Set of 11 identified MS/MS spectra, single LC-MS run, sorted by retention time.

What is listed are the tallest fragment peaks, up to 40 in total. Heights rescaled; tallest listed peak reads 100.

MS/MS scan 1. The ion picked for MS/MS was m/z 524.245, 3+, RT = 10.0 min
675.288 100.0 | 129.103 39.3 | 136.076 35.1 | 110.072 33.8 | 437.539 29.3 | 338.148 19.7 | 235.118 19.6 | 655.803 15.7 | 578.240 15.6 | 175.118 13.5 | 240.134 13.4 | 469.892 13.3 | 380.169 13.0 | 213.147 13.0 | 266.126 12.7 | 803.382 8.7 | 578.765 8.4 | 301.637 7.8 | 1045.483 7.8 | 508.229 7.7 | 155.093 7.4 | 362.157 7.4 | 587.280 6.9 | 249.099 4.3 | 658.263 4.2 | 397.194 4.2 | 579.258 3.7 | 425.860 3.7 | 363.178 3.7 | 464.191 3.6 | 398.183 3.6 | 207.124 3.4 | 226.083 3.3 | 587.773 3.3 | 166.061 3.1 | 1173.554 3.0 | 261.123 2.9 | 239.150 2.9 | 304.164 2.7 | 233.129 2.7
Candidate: YPHQNQKPNC[Carbamidomethyl]ER
ID confidence: firm, 99%
Monoisotopic mass: 1569.7107 Da; Matched intensity: 77%; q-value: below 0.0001; Measured neutral mass: 1569.713 Da
Ion assignments:
- H immonium, 110.07
- Y immonium, 136.08
- y1, 175.12
- int. PH-CO, 207.12
- a2, 233.13
- int. PH, 235.12
- b2, 261.12
- int. HQ, 266.13
- y2, 304.16
- y5++, 338.15
- int. PHQ, 363.18
- b3-H2O, 380.17
- b3, 398.18
- y10+++, 437.54
- y3, 464.19
- y11+++, 469.89
- b4-H2O, 508.23
- y4, 578.24
- y9-NH3++, 578.77
- y9++, 587.28
- y10++, 655.80
- y5-NH3, 658.26
- y5, 675.29
- y6, 803.38
- y8, 1045.48
- y9, 1173.55

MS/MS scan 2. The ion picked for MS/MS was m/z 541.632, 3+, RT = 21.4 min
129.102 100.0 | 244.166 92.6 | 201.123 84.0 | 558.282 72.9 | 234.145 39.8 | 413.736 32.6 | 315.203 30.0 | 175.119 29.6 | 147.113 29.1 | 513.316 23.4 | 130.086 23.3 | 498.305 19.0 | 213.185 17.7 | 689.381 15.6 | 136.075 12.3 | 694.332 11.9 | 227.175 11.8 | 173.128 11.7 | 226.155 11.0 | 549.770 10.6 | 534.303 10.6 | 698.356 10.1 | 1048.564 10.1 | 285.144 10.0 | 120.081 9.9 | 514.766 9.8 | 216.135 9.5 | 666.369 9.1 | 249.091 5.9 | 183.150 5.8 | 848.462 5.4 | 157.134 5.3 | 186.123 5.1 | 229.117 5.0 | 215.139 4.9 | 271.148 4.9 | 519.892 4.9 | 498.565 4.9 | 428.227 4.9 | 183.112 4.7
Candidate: KVTM[Oxidation]VSSGKGDIGISK
ID confidence: good, 90%
Monoisotopic mass: 1621.8709 Da; Matched intensity: 29%; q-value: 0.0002; Measured neutral mass: 1621.874 Da
Ion assignments:
- y1-H2O, 129.10
- y1-NH3, 130.09
- y1, 147.11
- y2-H2O, 216.14
- y2, 234.15
- y7, 689.38
- y14++, 698.36
- y11, 1048.56

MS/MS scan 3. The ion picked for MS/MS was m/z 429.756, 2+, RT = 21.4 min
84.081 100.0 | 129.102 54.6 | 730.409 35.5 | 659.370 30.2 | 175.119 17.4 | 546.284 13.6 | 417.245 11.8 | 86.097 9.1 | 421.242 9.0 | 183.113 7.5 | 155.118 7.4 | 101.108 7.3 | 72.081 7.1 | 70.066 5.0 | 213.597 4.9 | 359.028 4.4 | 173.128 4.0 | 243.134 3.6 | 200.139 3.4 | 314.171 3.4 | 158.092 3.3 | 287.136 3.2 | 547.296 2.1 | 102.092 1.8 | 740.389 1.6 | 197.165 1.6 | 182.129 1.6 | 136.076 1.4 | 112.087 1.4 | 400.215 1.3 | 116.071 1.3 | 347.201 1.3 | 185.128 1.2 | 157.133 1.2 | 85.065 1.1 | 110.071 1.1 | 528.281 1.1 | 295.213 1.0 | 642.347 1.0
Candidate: KALELER
ID confidence: firm, 99%
Monoisotopic mass: 857.4971 Da; Matched intensity: 73%; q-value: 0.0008; Measured neutral mass: 857.497 Da
Ion assignments:
- K-NH3 immonium, 84.08
- L/I immonium, 86.10
- a1, 101.11
- R-NH3 immonium, 112.09
- int. AL-CO, 157.13
- y1-NH3, 158.09
- y1, 175.12
- b2-H2O, 182.13
- b2-NH3, 183.11
- int. AL, 185.13
- b2, 200.14
- int. LE, 243.13
- y2-NH3, 287.14
- b3-H2O, 295.21
- int. ALE, 314.17
- y3-NH3, 400.22
- y3, 417.25
- precursor-NH3++, 421.24
- y4-H2O, 528.28
- y4, 546.28
- y5-NH3, 642.35
- y5, 659.37
- y6, 730.41

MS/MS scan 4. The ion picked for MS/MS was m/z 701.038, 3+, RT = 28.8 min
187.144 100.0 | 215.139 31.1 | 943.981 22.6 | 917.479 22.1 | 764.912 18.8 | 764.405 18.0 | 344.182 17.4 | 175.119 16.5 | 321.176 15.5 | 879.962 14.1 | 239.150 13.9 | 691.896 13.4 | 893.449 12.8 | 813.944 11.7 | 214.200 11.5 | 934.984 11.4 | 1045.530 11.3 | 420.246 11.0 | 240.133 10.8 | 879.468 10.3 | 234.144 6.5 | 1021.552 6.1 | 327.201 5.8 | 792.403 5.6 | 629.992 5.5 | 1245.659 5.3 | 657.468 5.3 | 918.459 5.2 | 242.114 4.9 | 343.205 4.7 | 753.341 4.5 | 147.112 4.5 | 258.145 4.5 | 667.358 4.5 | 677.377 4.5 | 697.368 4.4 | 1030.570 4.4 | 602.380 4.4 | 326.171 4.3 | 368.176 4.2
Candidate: TLEMVHQQLKTDKEVSSK
ID confidence: firm, 99%
Monoisotopic mass: 2100.0885 Da; Matched intensity: 71%; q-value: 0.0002; Measured neutral mass: 2100.092 Da
Ion assignments:
- y1, 147.11
- a2, 187.14
- b2, 215.14
- y2, 234.14
- int. KE-H2O, 240.13
- int. KE, 258.15
- y3, 321.18
- b3-H2O, 326.17
- b3, 344.18
- int. MVH, 368.18
- y4, 420.25
- y6, 677.38
- y13++, 764.41
- y13++ isotope, 764.91
- y7, 792.40
- y14++, 813.94
- y15++, 879.47
- y15++ isotope, 879.96
- y8, 893.45
- y16-H2O++, 934.98
- y16++, 943.98
- y9, 1021.55
- y11-NH3, 1245.66

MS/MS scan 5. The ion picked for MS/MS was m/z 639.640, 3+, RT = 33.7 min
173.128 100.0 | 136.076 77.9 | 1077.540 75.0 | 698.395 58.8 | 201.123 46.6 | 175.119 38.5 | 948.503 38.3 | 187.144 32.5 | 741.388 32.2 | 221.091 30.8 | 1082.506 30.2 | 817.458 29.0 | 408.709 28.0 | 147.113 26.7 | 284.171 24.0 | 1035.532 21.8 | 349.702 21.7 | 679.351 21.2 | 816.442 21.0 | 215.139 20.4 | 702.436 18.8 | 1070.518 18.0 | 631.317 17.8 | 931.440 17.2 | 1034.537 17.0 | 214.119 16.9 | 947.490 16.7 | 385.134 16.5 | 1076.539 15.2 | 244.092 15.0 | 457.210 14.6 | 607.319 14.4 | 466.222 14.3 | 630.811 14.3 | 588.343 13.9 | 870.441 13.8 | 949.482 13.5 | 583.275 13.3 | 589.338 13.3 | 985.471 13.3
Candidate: YGANVNEVNNTGDTALHK
ID confidence: good, 90%
Monoisotopic mass: 1915.9024 Da; Matched intensity: 19%; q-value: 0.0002; Measured neutral mass: 1915.898 Da
Ion assignments:
- Y immonium, 136.08
- y1, 147.11
- b2, 221.09
- y2, 284.17
- y7, 741.39
- y10, 1070.52

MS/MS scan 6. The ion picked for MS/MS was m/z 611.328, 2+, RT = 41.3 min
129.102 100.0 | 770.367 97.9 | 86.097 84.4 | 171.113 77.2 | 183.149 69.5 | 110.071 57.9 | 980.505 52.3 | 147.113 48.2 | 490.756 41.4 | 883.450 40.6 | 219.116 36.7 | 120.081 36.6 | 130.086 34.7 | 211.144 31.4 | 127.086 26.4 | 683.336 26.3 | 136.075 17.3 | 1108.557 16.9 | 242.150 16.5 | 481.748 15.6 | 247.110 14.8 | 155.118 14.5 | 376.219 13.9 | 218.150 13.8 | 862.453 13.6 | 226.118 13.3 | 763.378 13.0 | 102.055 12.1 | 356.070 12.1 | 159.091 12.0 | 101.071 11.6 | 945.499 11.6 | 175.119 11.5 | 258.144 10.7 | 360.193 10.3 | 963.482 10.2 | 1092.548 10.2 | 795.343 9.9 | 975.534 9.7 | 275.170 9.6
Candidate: IGAPLSGSYTGAK
ID confidence: firm, 99%
Monoisotopic mass: 1220.6401 Da; Matched intensity: 72%; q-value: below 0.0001; Measured neutral mass: 1220.641 Da
Ion assignments:
- L/I immonium, 86.10
- y1-H2O, 129.10
- y1-NH3, 130.09
- Y immonium, 136.08
- y1, 147.11
- b2, 171.11
- int. PL-CO, 183.15
- int. PL, 211.14
- y2, 218.15
- int. GAP, 226.12
- b3, 242.15
- y3-NH3, 258.14
- y3, 275.17
- y4, 376.22
- y10-H2O++, 481.75
- y10++, 490.76
- y7, 683.34
- y8, 770.37
- y9, 883.45
- y10-NH3, 963.48
- y10, 980.51
- y12, 1108.56

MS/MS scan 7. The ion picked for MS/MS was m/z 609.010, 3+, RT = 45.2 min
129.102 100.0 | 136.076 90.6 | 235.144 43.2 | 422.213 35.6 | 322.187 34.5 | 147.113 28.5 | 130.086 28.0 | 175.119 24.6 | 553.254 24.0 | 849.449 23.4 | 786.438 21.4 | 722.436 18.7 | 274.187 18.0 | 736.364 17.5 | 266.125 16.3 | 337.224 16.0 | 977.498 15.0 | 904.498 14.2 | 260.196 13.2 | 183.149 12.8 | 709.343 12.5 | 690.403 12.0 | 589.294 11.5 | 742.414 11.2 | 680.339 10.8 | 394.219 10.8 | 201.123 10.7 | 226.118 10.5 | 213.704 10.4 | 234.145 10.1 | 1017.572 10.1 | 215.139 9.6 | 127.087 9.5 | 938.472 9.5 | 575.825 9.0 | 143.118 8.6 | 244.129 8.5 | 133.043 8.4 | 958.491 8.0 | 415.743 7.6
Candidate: KADLHDKLDVSETLLK
ID confidence: good, 90%
Monoisotopic mass: 1823.9993 Da; Matched intensity: 27%; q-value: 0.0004; Measured neutral mass: 1824.008 Da
Ion assignments:
- y1-H2O, 129.10
- y1-NH3, 130.09
- y1, 147.11
- y2, 260.20
- b6, 680.34
- y6, 690.40
- y8, 904.50
- y9, 1017.57

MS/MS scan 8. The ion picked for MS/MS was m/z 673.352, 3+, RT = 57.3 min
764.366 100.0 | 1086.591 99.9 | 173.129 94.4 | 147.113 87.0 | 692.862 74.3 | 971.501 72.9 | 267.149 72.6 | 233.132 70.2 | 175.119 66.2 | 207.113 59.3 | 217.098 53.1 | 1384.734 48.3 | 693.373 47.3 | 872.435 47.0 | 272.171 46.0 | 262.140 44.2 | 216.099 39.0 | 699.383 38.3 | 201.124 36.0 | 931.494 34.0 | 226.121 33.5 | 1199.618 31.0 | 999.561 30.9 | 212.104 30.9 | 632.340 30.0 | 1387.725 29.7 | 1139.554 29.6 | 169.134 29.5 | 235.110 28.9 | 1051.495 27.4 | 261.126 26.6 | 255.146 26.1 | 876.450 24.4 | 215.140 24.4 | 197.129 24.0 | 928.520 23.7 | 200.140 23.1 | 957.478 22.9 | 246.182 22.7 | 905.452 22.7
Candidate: FSATNLPELNHSQVYAVK
ID confidence: good, 90%
Monoisotopic mass: 2017.0269 Da; Matched intensity: 23%; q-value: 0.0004; Measured neutral mass: 2017.034 Da
Ion assignments:
- y1, 147.11
- a2, 207.11
- b2-H2O, 217.10
- b2, 235.11
- y2, 246.18
- y12++, 692.86
- y8, 931.49
- y12, 1384.73

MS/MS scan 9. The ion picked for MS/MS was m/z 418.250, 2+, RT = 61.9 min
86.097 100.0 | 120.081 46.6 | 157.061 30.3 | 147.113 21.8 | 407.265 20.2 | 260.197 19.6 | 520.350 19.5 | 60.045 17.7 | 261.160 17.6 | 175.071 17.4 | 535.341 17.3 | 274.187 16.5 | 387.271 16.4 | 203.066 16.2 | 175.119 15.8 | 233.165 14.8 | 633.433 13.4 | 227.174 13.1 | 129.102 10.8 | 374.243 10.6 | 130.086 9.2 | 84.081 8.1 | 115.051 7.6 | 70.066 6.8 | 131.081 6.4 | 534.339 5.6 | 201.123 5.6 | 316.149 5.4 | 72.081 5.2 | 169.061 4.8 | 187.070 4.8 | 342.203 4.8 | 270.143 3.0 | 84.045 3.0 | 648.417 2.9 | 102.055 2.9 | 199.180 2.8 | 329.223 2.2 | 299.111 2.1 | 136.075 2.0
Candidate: SDILFIK
ID confidence: firm, 98%
Monoisotopic mass: 834.4851 Da; Matched intensity: 71%; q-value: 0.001; Measured neutral mass: 834.485 Da
Ion assignments:
- a1, 60.05
- K-NH3 immonium, 84.08
- L/I immonium, 86.10
- F immonium, 120.08
- y1-H2O, 129.10
- y1-NH3, 130.09
- y1, 147.11
- a2, 175.07
- int. IL-CO, 199.18
- b2, 203.07
- int. IL, 227.17
- int. LF-CO, 233.17
- y2, 260.20
- int. LF, 261.16
- b3, 316.15
- int. DIL, 342.20
- int. ILF, 374.24
- y3, 407.27
- y4, 520.35
- y5, 633.43

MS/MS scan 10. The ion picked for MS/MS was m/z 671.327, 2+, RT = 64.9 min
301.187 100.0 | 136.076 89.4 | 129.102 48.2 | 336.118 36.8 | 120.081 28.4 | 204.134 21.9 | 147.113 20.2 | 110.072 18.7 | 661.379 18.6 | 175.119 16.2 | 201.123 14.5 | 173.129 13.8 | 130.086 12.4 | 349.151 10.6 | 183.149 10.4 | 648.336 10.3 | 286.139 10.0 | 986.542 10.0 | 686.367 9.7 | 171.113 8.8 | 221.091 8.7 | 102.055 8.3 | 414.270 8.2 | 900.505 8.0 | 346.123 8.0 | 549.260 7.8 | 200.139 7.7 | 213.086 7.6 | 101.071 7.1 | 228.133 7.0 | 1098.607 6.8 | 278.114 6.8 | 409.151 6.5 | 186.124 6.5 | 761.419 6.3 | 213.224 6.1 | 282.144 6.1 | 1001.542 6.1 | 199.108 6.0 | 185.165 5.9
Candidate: YGDLANYMIPGK
ID confidence: firm, 99%
Monoisotopic mass: 1340.6435 Da; Matched intensity: 59%; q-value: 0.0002; Measured neutral mass: 1340.639 Da
Ion assignments:
- y1-H2O, 129.10
- y1-NH3, 130.09
- Y immonium, 136.08
- y1, 147.11
- y2-H2O, 186.12
- y2, 204.13
- b2, 221.09
- int. NY, 278.11
- int. GDL, 286.14
- y3, 301.19
- b3, 336.12
- int. ANY, 349.15
- int. NYM, 409.15
- y4, 414.27

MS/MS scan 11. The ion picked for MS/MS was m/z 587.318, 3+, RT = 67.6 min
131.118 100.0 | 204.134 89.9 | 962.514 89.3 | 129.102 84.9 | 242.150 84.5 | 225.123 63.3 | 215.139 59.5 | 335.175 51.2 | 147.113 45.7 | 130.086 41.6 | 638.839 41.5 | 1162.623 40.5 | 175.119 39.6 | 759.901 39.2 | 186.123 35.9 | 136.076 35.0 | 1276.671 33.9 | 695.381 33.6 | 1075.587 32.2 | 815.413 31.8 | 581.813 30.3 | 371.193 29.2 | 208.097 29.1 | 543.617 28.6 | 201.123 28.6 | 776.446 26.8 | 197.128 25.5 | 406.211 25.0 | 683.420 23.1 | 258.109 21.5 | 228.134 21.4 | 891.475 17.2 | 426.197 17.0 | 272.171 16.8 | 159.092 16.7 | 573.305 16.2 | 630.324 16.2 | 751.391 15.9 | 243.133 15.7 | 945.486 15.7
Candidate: LQELNSIADRLTAMGK
ID confidence: firm, 99%
Monoisotopic mass: 1758.9298 Da; Matched intensity: 80%; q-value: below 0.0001; Measured neutral mass: 1758.932 Da
Ion assignments:
- y1-H2O, 129.10
- y1-NH3, 130.09
- y1, 147.11
- y2-H2O, 186.12
- int. LT-H2O, 197.13
- int. SI, 201.12
- y2, 204.13
- int. LT, 215.14
- b2-NH3, 225.12
- int. LN, 228.13
- b2, 242.15
- int. EL, 243.13
- int. QE, 258.11
- y3, 335.18
- b3, 371.19
- y4, 406.21
- y11-NH3++, 573.31
- y11++, 581.81
- y12-NH3++, 630.32
- y12++, 638.84
- y13++, 695.38
- y14-NH3++, 751.39
- y14++, 759.90
- y7, 776.45
- y15-NH3++, 815.41
- y8, 891.48
- y9-NH3, 945.49
- y9, 962.51
- y10, 1075.59
- y11, 1162.62
- y12, 1276.67

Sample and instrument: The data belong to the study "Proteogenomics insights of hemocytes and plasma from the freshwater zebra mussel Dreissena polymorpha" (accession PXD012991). The origin of the sample is Dreissena polymorpha. Proteins were subjected to digestion with trypsin. MS used: Q Exactive.